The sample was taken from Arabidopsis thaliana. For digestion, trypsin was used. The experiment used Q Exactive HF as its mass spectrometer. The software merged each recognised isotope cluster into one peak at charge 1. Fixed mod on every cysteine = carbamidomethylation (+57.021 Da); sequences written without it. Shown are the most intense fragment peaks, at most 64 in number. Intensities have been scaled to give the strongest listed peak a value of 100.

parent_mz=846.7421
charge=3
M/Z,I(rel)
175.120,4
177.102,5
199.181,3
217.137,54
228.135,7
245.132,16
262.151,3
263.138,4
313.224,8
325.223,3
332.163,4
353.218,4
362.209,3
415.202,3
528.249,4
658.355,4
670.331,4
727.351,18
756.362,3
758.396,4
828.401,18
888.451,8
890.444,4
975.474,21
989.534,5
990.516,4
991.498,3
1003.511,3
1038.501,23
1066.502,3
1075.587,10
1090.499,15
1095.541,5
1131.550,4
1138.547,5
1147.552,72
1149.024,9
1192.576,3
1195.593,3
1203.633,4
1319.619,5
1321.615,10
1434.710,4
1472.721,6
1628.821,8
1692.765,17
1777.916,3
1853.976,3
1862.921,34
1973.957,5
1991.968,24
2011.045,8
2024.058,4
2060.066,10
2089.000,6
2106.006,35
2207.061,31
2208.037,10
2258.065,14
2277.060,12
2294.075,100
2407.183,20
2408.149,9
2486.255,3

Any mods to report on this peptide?
The answer is no.

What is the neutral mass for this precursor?
2537.204 Da, from (m/z − 1.00728) × 3.

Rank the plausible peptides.
MLSTNESFRPTALDFTGSNFFR
ID confidence: 0.99

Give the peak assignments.
175.120 → y1
217.137 → a2
245.132 → b2
332.163 → b3
415.202 → b4-H2O
670.331 → y5
727.351 → y6
828.401 → y7
888.451 → y15++
975.474 → y8
1038.501 → a9
1066.502 → b9
1090.499 → y9
1138.547 → y20-H2O++
1147.552 → y20++
1472.721 → y13
1628.821 → y14
1862.921 → y16
1973.957 → y17-H2O
1991.968 → y17
2089.000 → y18-NH3
2106.006 → y18
2207.061 → y19
2277.060 → y20-NH3
2294.075 → y20
2407.183 → y21

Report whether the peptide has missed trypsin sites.
None.

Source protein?
SCY1-like protein 2 B (SCYL2B, Q9C9H8), residues 323 to 344 (other genes whose proteins hold it: 4).

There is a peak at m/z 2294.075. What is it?
Peak m/z 2294.075 -> y20: the last 20 residues (STNESFRPTALDFTGSNFFR), charge 1+.